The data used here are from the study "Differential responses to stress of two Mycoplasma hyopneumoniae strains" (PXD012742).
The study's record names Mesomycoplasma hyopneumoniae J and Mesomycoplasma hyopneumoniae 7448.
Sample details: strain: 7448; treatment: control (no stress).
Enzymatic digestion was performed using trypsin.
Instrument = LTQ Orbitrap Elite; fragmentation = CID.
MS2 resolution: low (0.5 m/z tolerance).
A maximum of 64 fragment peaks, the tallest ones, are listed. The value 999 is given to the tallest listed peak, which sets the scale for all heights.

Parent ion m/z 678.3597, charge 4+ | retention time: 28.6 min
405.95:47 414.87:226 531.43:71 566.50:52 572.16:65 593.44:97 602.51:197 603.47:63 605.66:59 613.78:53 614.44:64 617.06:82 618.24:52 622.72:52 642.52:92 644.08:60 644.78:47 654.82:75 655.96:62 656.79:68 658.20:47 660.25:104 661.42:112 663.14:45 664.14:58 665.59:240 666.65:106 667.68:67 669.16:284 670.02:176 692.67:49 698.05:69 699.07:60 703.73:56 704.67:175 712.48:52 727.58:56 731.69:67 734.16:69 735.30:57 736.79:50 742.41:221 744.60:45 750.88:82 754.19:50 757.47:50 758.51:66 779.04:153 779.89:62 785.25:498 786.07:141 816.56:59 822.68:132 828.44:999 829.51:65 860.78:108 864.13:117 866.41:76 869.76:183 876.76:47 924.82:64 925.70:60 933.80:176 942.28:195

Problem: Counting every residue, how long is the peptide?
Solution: Number of residues: 25.

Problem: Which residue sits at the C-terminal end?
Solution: K = lysine.

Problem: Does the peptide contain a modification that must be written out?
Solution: No, none.

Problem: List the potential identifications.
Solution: NNEEIVGDAAKRQLETNPEAIASIK (0.98)

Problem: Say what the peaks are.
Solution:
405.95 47 ?
414.87 226 y8²⁺
531.43 71 ?
566.50 52 ?
572.16 65 ?
593.44 97 ?
602.51 197 y6
603.47 63 y6 isotope
605.66 59 ?
613.78 53 ?
614.44 64 ?
617.06 82 ?
618.24 52 ?
622.72 52 ?
642.52 92 ?
644.08 60 ?
644.78 47 ?
654.82 75 ?
655.96 62 ?
656.79 68 ?
658.20 47 ?
660.25 104 ?
661.42 112 ?
663.14 45 ?
664.14 58 ?
665.59 240 ?
666.65 106 ?
667.68 67 ?
669.16 284 ?
670.02 176 ?
692.67 49 ?
698.05 69 ?
699.07 60 ?
703.73 56 ?
704.67 175 ?
712.48 52 ?
727.58 56 ?
731.69 67 ?
734.16 69 ?
735.30 57 ?
736.79 50 ?
742.41 221 y21³⁺
744.60 45 ?
750.88 82 ?
754.19 50 ?
757.47 50 ?
758.51 66 ?
779.04 153 ?
779.89 62 ?
785.25 498 y14²⁺ or y22³⁺
786.07 141 ?
816.56 59 ?
822.68 132 ?
828.44 999 y8
829.51 65 y8 isotope
860.78 108 ?
864.13 117 ?
866.41 76 ?
869.76 183 ?
876.76 47 ?
924.82 64 ?
925.70 60 ?
933.80 176 ?
942.28 195 ?

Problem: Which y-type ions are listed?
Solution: y6, y8 and y21.

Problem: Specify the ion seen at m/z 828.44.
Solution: m/z 828.44 is assigned as y8, that is, the last 8 residues (PEAIASIK), charge 1+.